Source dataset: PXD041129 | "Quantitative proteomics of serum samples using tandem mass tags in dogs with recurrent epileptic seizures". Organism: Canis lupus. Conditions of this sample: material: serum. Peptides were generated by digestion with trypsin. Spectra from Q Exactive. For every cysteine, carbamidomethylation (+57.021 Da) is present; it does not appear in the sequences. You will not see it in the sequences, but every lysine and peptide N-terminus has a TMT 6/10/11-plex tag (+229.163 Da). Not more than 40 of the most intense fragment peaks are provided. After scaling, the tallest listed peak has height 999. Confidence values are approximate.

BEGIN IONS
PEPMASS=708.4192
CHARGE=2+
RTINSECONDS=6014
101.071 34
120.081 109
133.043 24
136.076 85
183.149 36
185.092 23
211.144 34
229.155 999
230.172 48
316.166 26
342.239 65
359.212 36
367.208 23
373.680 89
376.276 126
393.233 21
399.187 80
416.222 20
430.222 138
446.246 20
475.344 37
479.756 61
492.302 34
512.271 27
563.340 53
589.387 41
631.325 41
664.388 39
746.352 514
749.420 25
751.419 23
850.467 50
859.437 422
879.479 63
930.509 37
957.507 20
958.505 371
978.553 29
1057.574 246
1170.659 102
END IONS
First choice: not identified